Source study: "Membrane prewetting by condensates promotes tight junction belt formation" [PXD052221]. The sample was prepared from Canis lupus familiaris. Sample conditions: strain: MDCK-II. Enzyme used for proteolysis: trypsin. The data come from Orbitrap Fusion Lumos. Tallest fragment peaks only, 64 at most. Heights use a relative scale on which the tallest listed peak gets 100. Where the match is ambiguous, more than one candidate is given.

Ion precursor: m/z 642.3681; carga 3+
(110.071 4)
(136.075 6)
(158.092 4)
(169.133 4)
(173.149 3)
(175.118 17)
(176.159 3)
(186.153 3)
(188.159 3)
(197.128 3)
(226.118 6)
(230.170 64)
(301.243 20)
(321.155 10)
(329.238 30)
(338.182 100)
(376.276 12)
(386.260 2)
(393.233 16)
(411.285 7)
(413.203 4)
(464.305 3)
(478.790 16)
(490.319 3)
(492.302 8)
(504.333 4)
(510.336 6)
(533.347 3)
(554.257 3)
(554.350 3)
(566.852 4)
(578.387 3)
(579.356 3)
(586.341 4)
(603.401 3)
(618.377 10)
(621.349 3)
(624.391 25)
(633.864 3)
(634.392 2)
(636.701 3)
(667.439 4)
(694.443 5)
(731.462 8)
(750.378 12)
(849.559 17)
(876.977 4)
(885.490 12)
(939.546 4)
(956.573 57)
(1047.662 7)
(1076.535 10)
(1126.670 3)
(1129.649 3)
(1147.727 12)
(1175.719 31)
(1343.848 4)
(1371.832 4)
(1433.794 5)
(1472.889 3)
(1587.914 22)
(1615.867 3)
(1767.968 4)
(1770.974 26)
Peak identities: 175.12 y1; 338.18 y2; 554.26 y4; 750.38 y6; 1076.54 y9; 1433.79 y10; 393.23 b1; 492.30 b2; 849.56 b3; 1047.66 b5; 1175.72 b6; 1371.83 b8; 1472.89 b9; 1587.91 b10; 158.09 y1-NH3; 321.16 y2-NH3; 579.36 b6-H2O 2+; 464.31 a2; 1147.73 a6; 1343.85 a8; 169.13 PV-CO internal; 197.13 PV internal; 226.12 QP internal; 413.20 PVTD internal; 136.08 Imm-Y; 230.17 intact tag
Candidates, best first:
1. [+229.1629]-YVK[+229.1629]PTQPVTDYR [secure, 99%]
Modified residues: a TMT 6/10/11-plex tag on the N-terminus and a TMT 6/10/11-plex tag on K3; Precursor mass error: +0.0 ppm; Intensity explained: 55%; Precursor neutral mass: 1924.082 Da; Order not fixed by the main ion series: P4-T5, P7-V8